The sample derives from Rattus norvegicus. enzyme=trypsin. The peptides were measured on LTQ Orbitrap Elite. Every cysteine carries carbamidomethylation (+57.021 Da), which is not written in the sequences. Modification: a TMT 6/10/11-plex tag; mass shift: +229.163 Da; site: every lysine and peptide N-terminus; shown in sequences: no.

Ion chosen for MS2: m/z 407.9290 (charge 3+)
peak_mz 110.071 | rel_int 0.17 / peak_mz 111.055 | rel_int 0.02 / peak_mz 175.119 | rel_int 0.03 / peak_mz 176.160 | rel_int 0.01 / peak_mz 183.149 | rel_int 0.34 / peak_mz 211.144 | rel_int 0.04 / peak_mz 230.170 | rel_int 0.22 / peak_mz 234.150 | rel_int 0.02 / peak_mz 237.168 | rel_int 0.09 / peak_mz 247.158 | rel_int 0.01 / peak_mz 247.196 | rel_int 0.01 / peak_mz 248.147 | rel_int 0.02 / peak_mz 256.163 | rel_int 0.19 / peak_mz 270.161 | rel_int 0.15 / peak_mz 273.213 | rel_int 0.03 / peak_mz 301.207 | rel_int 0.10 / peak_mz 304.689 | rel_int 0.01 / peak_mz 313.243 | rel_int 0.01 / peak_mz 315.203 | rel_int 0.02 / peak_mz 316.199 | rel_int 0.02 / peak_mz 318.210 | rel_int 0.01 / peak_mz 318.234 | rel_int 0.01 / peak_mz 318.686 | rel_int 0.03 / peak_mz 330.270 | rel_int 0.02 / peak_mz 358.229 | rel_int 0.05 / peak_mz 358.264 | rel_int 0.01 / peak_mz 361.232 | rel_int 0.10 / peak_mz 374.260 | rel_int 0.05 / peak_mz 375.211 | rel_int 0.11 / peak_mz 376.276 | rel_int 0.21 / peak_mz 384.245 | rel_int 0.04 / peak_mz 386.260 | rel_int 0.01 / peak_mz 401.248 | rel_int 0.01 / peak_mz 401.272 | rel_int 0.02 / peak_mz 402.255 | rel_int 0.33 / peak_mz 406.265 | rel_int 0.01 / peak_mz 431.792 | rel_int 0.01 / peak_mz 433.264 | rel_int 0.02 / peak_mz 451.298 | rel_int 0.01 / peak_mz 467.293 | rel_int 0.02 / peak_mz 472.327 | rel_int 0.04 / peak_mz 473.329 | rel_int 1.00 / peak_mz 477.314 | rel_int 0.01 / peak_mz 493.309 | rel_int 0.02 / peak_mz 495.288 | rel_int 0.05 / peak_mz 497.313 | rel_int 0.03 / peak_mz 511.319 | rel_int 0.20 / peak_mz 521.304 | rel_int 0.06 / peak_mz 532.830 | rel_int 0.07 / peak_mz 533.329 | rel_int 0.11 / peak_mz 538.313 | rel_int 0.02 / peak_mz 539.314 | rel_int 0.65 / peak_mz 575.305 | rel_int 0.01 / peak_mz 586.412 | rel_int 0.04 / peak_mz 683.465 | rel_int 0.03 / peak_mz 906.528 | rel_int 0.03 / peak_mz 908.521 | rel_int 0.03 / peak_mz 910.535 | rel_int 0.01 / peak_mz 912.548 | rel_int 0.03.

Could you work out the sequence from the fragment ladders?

A precursor at m/z 407.9290 with charge 3+ means a neutral mass of 1220.765 Da.

y ions in order from the C-terminus, measured from water plus a proton (19.018):
y1 376.276: +357.258 = K(+229.16)
y2 473.329: +97.053 = P
y3 586.412: +113.083 = L/I
y4 683.465: +97.053 = P
Spacing between the final y ion and MH+: 538.31 = an unassigned stretch

From the N-terminus, the b series, with one proton (1.007) as its origin:
b1 301.207: +300.200 = A with the terminal +229.16
b2 402.255: +101.048 = T
b3 539.314: +137.059 = H

The matched sequence, ATHPLPK, has a theoretical mass of 1220.765 Da. Note that the steps do not separate L from I.

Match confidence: 99%
Explained peaks:
110.071 → imm H
183.149 → internal PL-CO
211.144 → internal PL
230.170 → tag ion
237.168 → y(2)^2+
270.161 → b(3)^2+
273.213 → a(1)
301.207 → b(1)
318.686 → b(4)^2+
358.264 → y(1)-H2O
374.260 → a(2)
376.276 → y(1)
384.245 → b(2)-H2O
402.255 → b(2)
473.329 → y(2)
511.319 → a(3)
521.304 → b(3)-H2O
539.314 → b(3)
586.412 → y(3)
683.465 → y(4)